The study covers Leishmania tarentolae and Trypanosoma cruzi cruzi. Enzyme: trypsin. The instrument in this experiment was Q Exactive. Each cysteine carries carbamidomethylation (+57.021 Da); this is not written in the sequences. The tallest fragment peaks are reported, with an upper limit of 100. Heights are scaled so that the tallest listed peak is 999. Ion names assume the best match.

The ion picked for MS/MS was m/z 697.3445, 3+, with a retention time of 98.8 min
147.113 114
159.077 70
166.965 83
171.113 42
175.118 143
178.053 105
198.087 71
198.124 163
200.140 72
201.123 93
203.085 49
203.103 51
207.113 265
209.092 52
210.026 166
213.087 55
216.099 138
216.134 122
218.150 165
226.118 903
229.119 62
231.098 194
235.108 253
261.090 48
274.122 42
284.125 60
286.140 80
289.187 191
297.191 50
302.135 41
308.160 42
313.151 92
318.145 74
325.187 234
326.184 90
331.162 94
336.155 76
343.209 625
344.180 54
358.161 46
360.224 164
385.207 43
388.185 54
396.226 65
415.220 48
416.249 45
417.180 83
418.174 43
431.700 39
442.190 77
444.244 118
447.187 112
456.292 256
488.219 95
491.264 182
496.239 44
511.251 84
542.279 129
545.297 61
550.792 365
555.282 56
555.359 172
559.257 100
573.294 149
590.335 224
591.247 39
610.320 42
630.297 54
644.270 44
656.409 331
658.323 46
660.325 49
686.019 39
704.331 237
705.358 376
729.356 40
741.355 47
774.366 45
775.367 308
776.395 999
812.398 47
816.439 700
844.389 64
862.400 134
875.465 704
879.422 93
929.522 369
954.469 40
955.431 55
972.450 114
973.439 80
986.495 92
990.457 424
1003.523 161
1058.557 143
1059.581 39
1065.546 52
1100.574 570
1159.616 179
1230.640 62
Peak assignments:
147.113	y(1) +K
218.150	y(2) +A
289.187	y(3) +A
360.224	y(4) +A
491.264	y(5) +M
590.335	y(6) +V
705.358	y(7) +D
776.395	y(8) +A
875.465	y(9) +V
1003.523	y(10) +Q
1100.574	y(11) +P
550.792	y(11)^2
216.134	b(2) +SK
331.162	b(3) +D
444.244	b(4) +I
573.294	b(5) +E
704.331	b(6) +M
775.367	b(7) +A
388.185	b(7)^2
862.400	b(8) +S
431.700	b(8)^2
990.457	b(9) +Q
200.140	y(2)-18
201.123	y(2)-17
344.180	y(7)-18^2
986.495	y(10)-17
542.279	y(11)-17^2
198.124	b(2)-18
313.151	b(3)-18
555.282	b(5)-18
844.389	b(8)-18
973.439	b(9)-17
416.249	a(4)
159.077	internal AS
171.113	internal VA
198.087	internal SQ-18
203.085	internal MA
216.099	internal SQ
226.118	internal QP
229.119	internal DI
261.090	internal EM
274.122	internal MAA
286.140	internal VAD
325.187	internal PQV
358.161	internal DIE
385.207	internal VADV
396.226	internal PQVA
417.180	internal ADVM
418.174	internal MASQ
511.251	internal PQVAD
610.320	internal PQVADV
Assignment: SKDIEMASQPQVADVMAAAK - 0.99
Formula: C87H148N24O31S2
Monoisotopic mass: 2089.0184 Da
Mass error: -3.2 ppm
Backbone bonds with an ion: 18 of 19
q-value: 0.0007
Source protein: Pyruvate dehydrogenase E1 component subunit beta (LtaPh_2518000, A0A640KP99)
Protein positions: 327-346
Protein's organism: Leishmania tarentolae
Observed mass: 2089.012 Da
Cleavage: one end was not made by the enzyme
Order taken from the database: S1-K2